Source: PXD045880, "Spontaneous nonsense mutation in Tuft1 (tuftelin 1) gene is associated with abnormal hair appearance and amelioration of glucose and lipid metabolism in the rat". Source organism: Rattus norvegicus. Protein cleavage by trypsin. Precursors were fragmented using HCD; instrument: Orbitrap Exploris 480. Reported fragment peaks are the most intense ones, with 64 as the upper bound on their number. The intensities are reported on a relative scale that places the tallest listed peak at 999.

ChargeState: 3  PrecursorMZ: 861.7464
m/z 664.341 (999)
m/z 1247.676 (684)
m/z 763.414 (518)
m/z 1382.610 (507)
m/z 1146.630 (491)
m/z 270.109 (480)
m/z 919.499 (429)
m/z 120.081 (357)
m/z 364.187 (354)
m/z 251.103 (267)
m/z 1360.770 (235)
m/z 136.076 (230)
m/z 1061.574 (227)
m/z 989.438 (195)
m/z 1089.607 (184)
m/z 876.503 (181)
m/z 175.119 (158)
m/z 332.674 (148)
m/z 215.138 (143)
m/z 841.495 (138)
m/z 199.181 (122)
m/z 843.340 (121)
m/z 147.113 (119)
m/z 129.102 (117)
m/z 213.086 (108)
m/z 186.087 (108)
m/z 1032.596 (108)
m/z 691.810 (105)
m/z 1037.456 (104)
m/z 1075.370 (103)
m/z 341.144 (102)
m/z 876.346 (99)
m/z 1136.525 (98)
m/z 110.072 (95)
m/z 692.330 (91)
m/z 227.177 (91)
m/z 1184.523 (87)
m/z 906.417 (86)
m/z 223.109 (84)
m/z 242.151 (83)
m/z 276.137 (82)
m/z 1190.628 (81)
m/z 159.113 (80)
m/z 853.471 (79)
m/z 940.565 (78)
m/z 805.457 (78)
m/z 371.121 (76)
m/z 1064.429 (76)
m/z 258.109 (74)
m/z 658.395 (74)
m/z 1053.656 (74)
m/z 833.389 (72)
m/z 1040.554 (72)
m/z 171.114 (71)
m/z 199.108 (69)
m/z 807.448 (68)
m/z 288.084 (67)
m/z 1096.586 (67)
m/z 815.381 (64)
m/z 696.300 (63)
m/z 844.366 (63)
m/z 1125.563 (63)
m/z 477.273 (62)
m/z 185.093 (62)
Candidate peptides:
#1 LLGQC(mmts)DAEIFQEEGQIVPTYQR: 90%
Theoretical neutral mass: 2582.2145 Da
Share of listed intensity explained: 33%
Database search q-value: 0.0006
Source protein: Glucokinase regulatory protein (Gckr, Q07071)
Neutral mass: 2582.217 Da
Residues whose order the peaks leave open: G3-E8, Q11-E12, G14-Q15, P18-Q21
Ion assignments: 120.081 Imm-F | 136.076 Imm-Y | 175.119 y1 | 199.181 a2 | 227.177 b2 | 332.674 y5(2+) | 664.341 y5 | 763.414 y6 | 876.346 b8 | 876.503 y7 | 989.438 b9 | 1061.574 y9 | 1136.525 b10 | 1190.628 y10
Probable co-eluting peptide: SYIITGGLGGFGLELAR [z=2] - 251.103 b2 | 364.187 b3 | 477.273 b4 | 805.457 y7 | 919.499 y9 | 1089.607 y11 | 1146.630 y12 | 1247.676 y13 | 1360.770 y14